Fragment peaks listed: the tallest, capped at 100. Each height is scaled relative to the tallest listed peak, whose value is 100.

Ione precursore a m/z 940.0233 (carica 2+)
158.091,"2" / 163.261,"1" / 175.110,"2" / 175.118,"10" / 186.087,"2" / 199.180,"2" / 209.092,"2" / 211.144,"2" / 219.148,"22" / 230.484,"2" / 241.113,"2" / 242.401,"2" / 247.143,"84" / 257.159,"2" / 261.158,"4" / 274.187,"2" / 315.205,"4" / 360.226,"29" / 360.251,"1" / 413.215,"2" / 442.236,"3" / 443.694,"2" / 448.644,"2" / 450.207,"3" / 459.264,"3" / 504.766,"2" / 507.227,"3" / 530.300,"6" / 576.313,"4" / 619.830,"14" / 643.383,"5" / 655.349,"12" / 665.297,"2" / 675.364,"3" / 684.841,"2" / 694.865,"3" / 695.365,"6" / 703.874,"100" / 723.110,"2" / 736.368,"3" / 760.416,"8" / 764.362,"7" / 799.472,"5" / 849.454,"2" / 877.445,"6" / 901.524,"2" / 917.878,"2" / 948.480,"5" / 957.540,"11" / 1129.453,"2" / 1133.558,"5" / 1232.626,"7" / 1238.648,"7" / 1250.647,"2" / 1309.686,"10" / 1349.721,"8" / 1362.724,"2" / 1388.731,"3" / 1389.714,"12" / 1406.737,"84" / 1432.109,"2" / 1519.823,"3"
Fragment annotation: 175.12 = y1 +R; 274.19 = y2 +V; 459.26 = y5 +GGA; 530.30 = y6 +A; 643.38 = y7 +I; 799.47 = y9 +GV; 957.54 = y11 +GT; 576.31 = y12²⁺ +H(+57.02); 1238.65 = y13 +S; 619.83 = y13²⁺; 1309.69 = y14 +A; 655.35 = y14²⁺; 1406.74 = y15 +P; 703.87 = y15²⁺; 1519.82 = y16 +I; 760.42 = y16²⁺; 247.14 = b2 +VF; 360.23 = b3 +L; 158.09 = y1-NH3; 257.16 = y2-NH3; 442.24 = y5-NH3; 1388.73 = y15-H2O; 1389.71 = y15-NH3; 694.87 = y15-H2O²⁺; 695.37 = y15-NH3²⁺; 219.15 = a2; 186.09 = AGG internal; 211.14 = IP internal; 261.16 = FL internal; 450.21 = PASH(+57.02) internal; 507.23 = PASH(+57.02)G internal
Sequence: VFLIPASH(+57.02)GTGVIAGGAVR (0.75) / anything else (0.25)
Neutral mass: 1878.032 Da

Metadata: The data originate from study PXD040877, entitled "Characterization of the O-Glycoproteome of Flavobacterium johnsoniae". The sample originates from Flavobacterium johnsoniae UW101. Recorded for this sample: strain: UW101; material: soluble fraction; extract: SDS-PAGE gel bands, trypsin digest. Protease: trypsin. Mass spectrometer: Orbitrap Fusion Lumos.